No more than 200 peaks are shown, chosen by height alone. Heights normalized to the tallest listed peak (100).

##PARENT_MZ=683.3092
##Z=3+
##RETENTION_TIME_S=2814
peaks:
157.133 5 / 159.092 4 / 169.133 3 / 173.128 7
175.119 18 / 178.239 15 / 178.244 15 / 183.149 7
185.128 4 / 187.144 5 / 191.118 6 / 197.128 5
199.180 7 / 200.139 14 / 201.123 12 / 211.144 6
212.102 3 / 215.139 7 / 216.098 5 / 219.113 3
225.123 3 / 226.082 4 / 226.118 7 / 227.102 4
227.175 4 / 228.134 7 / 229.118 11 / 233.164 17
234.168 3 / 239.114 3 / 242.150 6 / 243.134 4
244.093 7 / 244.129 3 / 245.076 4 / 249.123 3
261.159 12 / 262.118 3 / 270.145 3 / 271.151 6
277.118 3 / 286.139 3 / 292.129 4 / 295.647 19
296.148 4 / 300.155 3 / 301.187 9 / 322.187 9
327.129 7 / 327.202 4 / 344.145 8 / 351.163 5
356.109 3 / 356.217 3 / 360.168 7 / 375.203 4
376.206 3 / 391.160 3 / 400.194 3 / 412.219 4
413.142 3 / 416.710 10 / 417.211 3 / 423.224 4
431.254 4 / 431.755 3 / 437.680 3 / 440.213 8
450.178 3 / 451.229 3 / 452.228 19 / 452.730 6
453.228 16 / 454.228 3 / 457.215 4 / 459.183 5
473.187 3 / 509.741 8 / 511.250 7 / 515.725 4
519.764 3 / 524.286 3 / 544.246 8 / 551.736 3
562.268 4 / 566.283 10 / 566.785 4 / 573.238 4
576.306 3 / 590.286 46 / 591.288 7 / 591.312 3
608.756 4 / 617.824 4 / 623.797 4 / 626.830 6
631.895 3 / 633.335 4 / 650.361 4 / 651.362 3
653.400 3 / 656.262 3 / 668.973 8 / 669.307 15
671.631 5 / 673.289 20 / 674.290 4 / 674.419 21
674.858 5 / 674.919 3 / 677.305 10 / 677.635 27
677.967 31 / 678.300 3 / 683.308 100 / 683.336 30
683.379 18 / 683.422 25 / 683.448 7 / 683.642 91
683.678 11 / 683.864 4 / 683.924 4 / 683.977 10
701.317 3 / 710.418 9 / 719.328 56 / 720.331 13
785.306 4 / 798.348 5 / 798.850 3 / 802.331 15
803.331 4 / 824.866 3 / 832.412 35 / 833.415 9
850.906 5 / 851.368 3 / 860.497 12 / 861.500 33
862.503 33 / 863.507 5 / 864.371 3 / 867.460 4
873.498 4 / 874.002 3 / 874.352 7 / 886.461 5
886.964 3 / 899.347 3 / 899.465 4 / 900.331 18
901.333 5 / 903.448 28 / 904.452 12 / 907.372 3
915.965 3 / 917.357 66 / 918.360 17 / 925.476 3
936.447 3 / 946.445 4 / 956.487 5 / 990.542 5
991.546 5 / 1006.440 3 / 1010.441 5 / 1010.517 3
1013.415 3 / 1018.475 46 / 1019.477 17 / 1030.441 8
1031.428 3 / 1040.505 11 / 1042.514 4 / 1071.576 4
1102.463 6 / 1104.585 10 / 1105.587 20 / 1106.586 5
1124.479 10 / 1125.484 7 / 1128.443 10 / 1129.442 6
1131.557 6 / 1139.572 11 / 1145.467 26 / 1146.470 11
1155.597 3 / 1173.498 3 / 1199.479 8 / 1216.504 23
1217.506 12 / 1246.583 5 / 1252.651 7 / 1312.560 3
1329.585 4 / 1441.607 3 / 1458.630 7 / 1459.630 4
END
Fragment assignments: AL-28 internal at 157.133 | y1 at 175.119 | AL internal at 185.128 | DL-28 internal at 201.123 | LE-28 internal at 215.139 | LE-18 internal at 225.123 | DL internal at 229.118 | LE internal at 243.134 | ED internal at 245.076 | b2 at 271.151 | y4^2+ at 295.647 | y4^2+ 13C at 296.148 | LDA internal at 300.155 | y2 at 322.187 | DLD internal at 344.145 | y5-18^2+ at 351.163 | y5^2+ at 360.168 | b3 at 400.194 | y6^2+ at 416.710 | y6^2+ 13C at 417.211 | b8-18^2+ at 450.178 | ALEH internal at 451.229 | y7^2+ at 452.228 | y7^2+ 13C at 452.730 | b4 at 457.215 | b8^2+ at 459.183 | EDLD internal at 473.187 | y8^2+ at 509.741 | b9^2+ at 515.725 | b5 at 544.246 | y9^2+ at 566.283 | y9^2+ 13C at 566.785 | b10^2+ at 573.238 | y4 at 590.286 | y4 13C at 591.288 | b11^2+ at 608.756 | y10^2+ at 623.797 | b6-17 at 656.262 | b6 at 673.289 | b6 13C at 674.290 | p-18^3+ at 677.305 | p-17^3+ at 677.635 | p-17^3+ 13C at 677.967 | p-17^3+ 13C2 at 678.300 | p^3+ at 683.308 | y5-18 at 701.317 | y5 at 719.328 | y5 13C at 720.331 | b7-17 at 785.306 | b14^2+ at 798.348 | b14^2+ 13C at 798.850 | b7 at 802.331 | b7 13C at 803.331 | y14^2+ at 824.866 | y6 at 832.412 | y6 13C at 833.415 | b8-18 at 899.347 | b8-17 at 900.331 | b8-17 13C at 901.333 | y7 at 903.448 | y7 13C at 904.452 | b8 at 917.357 | b8 13C at 918.360 | b9-17 at 1013.415 | y8 at 1018.475 | y8 13C at 1019.477 | b9 at 1030.441 | b10-17 at 1128.443 | b10-17 13C at 1129.442 | y9 at 1131.557 | b10 at 1145.467 | b10 13C at 1146.470 | b11-17 at 1199.479 | b11 at 1216.504 | b11 13C at 1217.506 | y10 at 1246.583 | b12-17 at 1312.560 | b12 at 1329.585 | b13-17 at 1441.607 | b13 at 1458.630 | b13 13C at 1459.630
Top candidate: [Carbamyl]-AREGSEEDLDALEHMFR 35%; else something else 65%
Precursor neutral mass: 2046.906 Da

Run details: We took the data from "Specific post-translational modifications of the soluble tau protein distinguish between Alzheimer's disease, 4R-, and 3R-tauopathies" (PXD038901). The sample material stems from Homo sapiens. Experimental condition: material: post mortem brain cortex. Digested with trypsin. MS2 spectra: HCD, acquired on Orbitrap Fusion Lumos.